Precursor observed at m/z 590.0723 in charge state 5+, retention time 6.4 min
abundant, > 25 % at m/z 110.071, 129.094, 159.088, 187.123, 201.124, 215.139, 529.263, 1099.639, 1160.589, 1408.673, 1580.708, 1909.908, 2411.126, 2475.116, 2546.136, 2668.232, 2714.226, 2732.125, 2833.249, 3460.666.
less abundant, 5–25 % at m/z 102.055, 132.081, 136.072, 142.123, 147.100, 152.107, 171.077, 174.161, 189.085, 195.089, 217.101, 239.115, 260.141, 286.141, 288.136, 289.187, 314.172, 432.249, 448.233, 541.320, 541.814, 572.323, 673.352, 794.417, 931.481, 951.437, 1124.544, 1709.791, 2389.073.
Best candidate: LTWASHEKMHEGDEGP[+15.9949]GHHHKPGLGEG (weak); else LTWASHEKM[+15.9949]HEGDEGPGHHHKPGLGEG (very weak)
Labelled peaks for the first candidate:
| m/z | ion |
|---|---|
| 102.055 | E immonium |
| 110.071 | H immonium |
| 215.139 | b2 |
| 529.263 | y6 |
| 794.417 | y8 |
| 931.481 | y9 |
| 2475.116 | y23 |
| 2546.136 | y24 |
| 2668.232 | b24-17 |
| 2714.226 | y25-18 |
| 2833.249 | y26 |

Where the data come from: Digestion: trypsin.